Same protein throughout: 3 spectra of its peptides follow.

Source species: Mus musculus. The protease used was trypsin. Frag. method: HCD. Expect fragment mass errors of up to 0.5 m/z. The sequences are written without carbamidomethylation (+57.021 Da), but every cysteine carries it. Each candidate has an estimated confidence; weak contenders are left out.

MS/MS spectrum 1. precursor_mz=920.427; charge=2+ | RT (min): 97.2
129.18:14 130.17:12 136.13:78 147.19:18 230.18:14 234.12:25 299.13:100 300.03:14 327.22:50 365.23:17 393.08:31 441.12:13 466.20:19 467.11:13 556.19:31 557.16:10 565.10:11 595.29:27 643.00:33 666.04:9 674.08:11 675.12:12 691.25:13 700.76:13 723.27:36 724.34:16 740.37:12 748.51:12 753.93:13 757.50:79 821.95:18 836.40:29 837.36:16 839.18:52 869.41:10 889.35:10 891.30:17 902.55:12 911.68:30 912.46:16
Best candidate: YYNDYGDIIKETMSK [high]
Identified fragments:
* 129.18 = y1-18
* 147.19 = y1
* 234.12 = y2
* 299.13 = a2
* 327.22 = b2
* 365.23 = y3
* 441.12 = b3
* 466.20 = y4
* 556.19 = b4
* 557.16 = b4 13C
* 595.29 = y5
* 643.00 = y11^2
* 691.25 = a5
* 723.27 = y6
* 724.34 = y6 13C
* 757.50 = y13^2
* 836.40 = y7
* 837.36 = y7 13C
* 839.18 = y14^2
* 891.30 = b7
* 911.68 = precursor-18^2

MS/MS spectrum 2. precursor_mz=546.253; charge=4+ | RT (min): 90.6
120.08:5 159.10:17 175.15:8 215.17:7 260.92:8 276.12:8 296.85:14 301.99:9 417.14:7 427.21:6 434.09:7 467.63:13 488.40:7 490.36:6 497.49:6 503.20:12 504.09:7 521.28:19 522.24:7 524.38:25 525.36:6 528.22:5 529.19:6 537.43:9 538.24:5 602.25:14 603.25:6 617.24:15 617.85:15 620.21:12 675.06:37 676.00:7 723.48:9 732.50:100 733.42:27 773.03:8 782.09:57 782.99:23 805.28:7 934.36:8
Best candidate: SAM[Oxidation]QSVVDDWIESYKHDR [high]
Identified fragments:
* 175.15 = y1
* 417.14 = b4-17
* 427.21 = y3
* 434.09 = b4
* 467.63 = y7^2
* 503.20 = b5-18
* 521.28 = b5
* 522.24 = b5 13C
* 524.38 = y8^2
* 537.43 = y4-18
* 602.25 = b6-18
* 617.24 = y9^2
* 620.21 = b6
* 675.06 = y10^2
* 723.48 = y11-18^2
* 732.50 = y11^2
* 773.03 = y12-18^2
* 782.09 = y12^2
* 934.36 = y7

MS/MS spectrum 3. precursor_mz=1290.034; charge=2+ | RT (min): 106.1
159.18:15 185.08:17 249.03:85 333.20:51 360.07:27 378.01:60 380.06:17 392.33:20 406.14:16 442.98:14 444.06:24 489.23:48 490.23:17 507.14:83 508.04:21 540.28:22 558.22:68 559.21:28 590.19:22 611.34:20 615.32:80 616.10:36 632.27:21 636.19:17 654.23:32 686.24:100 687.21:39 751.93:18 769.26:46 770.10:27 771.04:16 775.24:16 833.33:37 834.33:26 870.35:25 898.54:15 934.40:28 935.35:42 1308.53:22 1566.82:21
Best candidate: M[Oxidation]TEEFDEDSGDYPLTM[Oxidation]AGPQWK [high]
Identified fragments:
* 159.18 = W immonium
* 249.03 = b2
* 333.20 = y2
* 360.07 = b3-18
* 378.01 = b3
* 489.23 = b4-18
* 490.23 = b4-18 13C
* 507.14 = b4
* 508.04 = b4 13C
* 540.28 = y4-18
* 558.22 = y4
* 559.21 = y4 13C
* 615.32 = y5
* 636.19 = b5-18
* 654.23 = b5
* 686.24 = y6
* 687.21 = y6 13C
* 769.26 = b6
* 770.10 = b6 13C
* 833.33 = y7
* 834.33 = y7 13C
* 870.35 = a7
* 934.40 = y8
* 1566.82 = y14

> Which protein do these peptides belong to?
Cohesin subunit SA-2 (Stag2, O35638).

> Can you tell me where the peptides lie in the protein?
SAMQSVVDDWIESYKHDR (93-110), MTEEFDEDSGDYPLTMAGPQWK (148-169), YYNDYGDIIKETMSK (892-906).

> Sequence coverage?
Together they cover 55 out of 1231 residues (4%).